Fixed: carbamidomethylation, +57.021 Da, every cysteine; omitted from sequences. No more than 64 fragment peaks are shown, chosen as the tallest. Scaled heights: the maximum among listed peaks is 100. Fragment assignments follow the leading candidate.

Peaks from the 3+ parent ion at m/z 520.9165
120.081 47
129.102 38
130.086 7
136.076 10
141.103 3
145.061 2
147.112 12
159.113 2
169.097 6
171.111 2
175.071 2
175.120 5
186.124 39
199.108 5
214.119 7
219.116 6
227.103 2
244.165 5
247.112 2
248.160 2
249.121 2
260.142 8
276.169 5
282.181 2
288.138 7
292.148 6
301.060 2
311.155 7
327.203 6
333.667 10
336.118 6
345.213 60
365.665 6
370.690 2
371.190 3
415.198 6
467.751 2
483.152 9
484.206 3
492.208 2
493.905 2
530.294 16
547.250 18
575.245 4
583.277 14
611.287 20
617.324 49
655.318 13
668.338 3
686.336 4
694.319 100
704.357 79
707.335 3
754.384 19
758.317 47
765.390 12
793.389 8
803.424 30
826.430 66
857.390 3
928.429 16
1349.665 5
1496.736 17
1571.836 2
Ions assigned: {"147.11": "y1 +K", "248.16": "y2 +T", "345.21": "y3 +P", "530.29": "y5 +GQ", "617.32": "y6 +S", "704.36": "y7 +S", "803.42": "y8 +V", "707.34": "y13++", "276.17": "b2 +FK", "611.29": "b5 +DGY", "758.32": "b6 +M[+15.9949]", "857.39": "b7 +V", "129.10": "y1-H2O", "130.09": "y1-NH3", "327.20": "y3-H2O", "1349.67": "y13-CH4SO", "694.32": "b6-CH4SO", "793.39": "b7-CH4SO", "145.06": "internal-SG", "171.11": "internal-PT-CO", "175.07": "internal-SS", "199.11": "internal-PT", "219.12": "internal-M[+15.9949]V-CO", "247.11": "internal-M[+15.9949]V", "336.12": "internal-DGY", "483.15": "internal-DGYM[+15.9949]", "120.08": "immonium F", "136.08": "immonium Y"}
Candidate: FKDGYM[+15.9949]VSSGQPTK (0.99)
Error: -0.8 ppm | Backbone bonds with an ion: 10 of 13 | Precursor neutral mass: 1559.728 Da

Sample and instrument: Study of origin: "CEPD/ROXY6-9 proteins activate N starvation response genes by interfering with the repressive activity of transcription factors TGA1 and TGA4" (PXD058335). The origin of the sample is Arabidopsis thaliana. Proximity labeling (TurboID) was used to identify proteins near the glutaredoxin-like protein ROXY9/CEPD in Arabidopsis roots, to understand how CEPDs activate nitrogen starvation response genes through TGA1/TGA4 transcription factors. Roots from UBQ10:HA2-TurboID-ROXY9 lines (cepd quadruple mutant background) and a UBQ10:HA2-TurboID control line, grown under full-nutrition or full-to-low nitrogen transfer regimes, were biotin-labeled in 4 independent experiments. Sample conditions: strain: Col-0; material: root; treatment: biotin 150 µM, 1 h; extract: streptavidin pull-down of biotinylated proteins. enzyme=trypsin. MS used: Q Exactive HF. Multiply charged fragments may be listed at their singly charged m/z, since the data were charge-deconvoluted.